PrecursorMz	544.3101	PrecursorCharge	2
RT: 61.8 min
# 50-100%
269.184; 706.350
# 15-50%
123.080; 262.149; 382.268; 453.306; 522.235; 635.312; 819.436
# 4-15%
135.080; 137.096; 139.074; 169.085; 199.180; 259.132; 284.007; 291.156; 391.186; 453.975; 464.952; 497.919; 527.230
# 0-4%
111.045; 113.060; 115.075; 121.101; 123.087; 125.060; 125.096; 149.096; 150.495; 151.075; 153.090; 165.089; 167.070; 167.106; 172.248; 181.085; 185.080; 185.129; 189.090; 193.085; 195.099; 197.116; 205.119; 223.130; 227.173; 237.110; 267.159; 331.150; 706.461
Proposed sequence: (+42.01)-LLLAIMESR 50% or (+42.01)-LLLALMESR 50%
The sequence fits with Ile and with Leu.
Observed mass: 1086.606 Da
Ions assigned, taking the likeliest candidate: internal LL-CO at 199.180 | internal LL at 227.173 | y2 at 262.149 | b2 at 269.184 | b3 at 382.268 | y3 at 391.186 | b4 at 453.306 | y4 at 522.235 | y5 at 635.312 | y6 at 706.350 | y7 at 819.436

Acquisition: This one is from Homo sapiens. Enzyme used for proteolysis: trypsin. The technique used to fragment the peptides was HCD.